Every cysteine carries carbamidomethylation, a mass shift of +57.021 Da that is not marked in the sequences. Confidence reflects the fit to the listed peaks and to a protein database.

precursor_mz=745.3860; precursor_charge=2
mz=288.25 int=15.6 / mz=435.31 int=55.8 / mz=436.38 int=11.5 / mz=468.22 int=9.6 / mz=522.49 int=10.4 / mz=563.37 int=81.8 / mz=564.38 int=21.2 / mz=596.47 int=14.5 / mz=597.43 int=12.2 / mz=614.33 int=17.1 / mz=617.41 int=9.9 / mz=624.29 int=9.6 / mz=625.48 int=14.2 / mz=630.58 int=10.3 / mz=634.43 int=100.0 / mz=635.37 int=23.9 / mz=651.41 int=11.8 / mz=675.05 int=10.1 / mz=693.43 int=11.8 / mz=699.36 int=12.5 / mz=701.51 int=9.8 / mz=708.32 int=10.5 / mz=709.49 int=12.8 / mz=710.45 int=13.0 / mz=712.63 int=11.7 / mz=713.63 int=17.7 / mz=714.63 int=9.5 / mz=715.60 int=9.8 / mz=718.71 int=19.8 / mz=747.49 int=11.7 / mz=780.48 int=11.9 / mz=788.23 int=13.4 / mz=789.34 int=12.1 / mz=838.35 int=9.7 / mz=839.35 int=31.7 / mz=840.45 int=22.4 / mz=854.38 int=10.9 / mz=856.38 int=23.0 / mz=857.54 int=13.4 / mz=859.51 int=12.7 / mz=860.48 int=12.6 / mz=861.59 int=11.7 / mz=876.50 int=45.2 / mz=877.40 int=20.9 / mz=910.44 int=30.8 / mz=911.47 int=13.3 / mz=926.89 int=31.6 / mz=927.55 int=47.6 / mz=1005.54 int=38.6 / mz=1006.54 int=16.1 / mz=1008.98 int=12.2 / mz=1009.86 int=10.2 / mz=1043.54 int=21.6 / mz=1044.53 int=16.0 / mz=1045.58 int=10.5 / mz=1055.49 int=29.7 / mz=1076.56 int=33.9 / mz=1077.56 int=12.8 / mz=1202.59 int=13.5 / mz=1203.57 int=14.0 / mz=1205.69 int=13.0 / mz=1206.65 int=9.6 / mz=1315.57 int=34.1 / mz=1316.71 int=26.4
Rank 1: GNLEAEELAQFIR
Est. probability: 0.99
Modified residues: none
Molecular formula: C65H104N18O22
Calculated mass: 1488.7573 Da
Precursor error: +0.1 ppm
Share of listed intensity explained: 63%
Residues the ladder does not order: G1-L3
What each peak is:
m/z 288.25: y2 +IR
m/z 435.31: y3 +F
m/z 563.37: y4 +Q
m/z 634.43: y5 +A
m/z 747.49: y6 +L
m/z 876.50: y7 +E
m/z 1005.54: y8 +E
m/z 1076.56: y9 +A
m/z 1205.69: y10 +E
m/z 614.33: b6
m/z 856.38: b8 +EL
m/z 927.55: b9 +A
m/z 1055.49: b10 +Q
m/z 1202.59: b11 +F
m/z 1315.57: b12 +I
m/z 617.41: y5-17
m/z 859.51: y7-17
m/z 468.22: b5-17
m/z 838.35: b8-18
m/z 910.44: b9-17
m/z 436.38: y3+i
m/z 564.38: y4+i
m/z 635.37: y5+i
m/z 857.54: b8+i
m/z 877.40: y7+i
m/z 911.47: b9-17+i
m/z 1006.54: y8+i
m/z 1077.56: y9+i
m/z 1206.65: y10+i
m/z 1316.71: b12+i

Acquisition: Sample organism: Trypanosoma cruzi Dm28c. Sample details: strain: Dm28c; genotype: wild type. Proteolysis: trypsin. MS/MS acquired on LTQ Orbitrap XL ETD. MS2 resolution: low (0.5 m/z tolerance).